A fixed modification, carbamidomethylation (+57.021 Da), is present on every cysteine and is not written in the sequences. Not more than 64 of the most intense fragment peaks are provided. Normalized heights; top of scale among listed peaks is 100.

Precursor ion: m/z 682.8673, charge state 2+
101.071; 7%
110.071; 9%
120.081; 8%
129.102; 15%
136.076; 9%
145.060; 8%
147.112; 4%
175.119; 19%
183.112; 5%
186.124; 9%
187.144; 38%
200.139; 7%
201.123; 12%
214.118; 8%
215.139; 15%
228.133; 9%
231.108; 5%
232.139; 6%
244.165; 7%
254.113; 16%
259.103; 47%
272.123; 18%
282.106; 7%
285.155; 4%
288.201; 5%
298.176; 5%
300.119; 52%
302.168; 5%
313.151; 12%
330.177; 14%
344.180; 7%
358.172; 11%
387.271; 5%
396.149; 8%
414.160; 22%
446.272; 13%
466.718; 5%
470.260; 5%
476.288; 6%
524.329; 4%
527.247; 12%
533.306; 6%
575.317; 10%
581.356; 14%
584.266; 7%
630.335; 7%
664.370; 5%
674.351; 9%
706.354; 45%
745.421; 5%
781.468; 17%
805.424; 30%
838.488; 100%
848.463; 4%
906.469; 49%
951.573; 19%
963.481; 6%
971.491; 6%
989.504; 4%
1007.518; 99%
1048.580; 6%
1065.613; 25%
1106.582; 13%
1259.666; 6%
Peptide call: (+27.99)-DGVNLGVTGHVLR
Certainty: 75%
Alternatives: something else (confidence 25%)
What each peak is:
m/z 110.071: imm H
m/z 175.119: y1
m/z 272.123: a3
m/z 282.106: b3-H2O
m/z 285.155: int NLG
m/z 288.201: y2
m/z 300.119: b3
m/z 387.271: y3
m/z 396.149: b4-H2O
m/z 414.160: b4
m/z 476.288: y9++
m/z 524.329: y4
m/z 527.247: b5
m/z 533.306: y10++
m/z 581.356: y5
m/z 584.266: b6
m/z 674.351: precursor-NH3++
m/z 781.468: y7
m/z 838.488: y8
m/z 951.573: y9
m/z 1048.580: y10-NH3
m/z 1065.613: y10

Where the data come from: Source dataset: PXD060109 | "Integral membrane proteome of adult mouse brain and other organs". The sample analysed here came from Mus musculus. Sample details: genotype: wild type; material: spleen; extract: integral membrane fraction (carbonate-extracted); time: adult. Digestion: trypsin.